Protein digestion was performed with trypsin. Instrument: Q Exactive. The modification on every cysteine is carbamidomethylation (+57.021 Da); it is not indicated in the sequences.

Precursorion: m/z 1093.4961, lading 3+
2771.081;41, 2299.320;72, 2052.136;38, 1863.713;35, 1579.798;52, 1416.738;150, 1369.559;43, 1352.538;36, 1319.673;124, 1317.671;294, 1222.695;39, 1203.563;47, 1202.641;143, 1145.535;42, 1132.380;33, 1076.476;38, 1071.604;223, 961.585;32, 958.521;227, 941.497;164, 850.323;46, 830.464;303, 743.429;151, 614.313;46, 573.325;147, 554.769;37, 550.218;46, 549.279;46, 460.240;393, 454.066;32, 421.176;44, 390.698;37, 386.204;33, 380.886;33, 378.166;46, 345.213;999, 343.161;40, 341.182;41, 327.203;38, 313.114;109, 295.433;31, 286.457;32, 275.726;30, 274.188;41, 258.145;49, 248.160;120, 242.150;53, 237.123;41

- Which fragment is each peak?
  int IQ 242.15
y2 248.16
int SGI 258.15
y3-H2O 327.20
int LND 343.16
y3 345.21
int YVD 378.17
int IQSG 386.20
b4 421.18
y4 460.24
b5 550.22
y5 573.33
y7 743.43
y8 830.46
b8 850.32
y9-NH3 941.50
y9 958.52
y10 1071.60
y11 1202.64
y12 1317.67
b13-NH3 1352.54
b13 1369.56
y13 1416.74
y14 1579.80

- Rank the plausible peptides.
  {"VSSM(+15.99)EGNEGYDALNDTYVDMIQSGIIDPTK": "very high, 99%"}

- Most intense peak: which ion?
  The ion at m/z 345.213 is y3, corresponding to the last 3 residues (PTK), charge 1+.

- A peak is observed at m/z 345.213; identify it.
  m/z 345.213 represents y3, namely the last 3 residues (PTK), charge 1+.

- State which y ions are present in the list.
  y2, y3, y4, y5, y7, y8, y9, y10, y11, y12, y13 and y14.

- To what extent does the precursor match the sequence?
  Error in ppm: +0.7 (calculated m/z 1093.4954).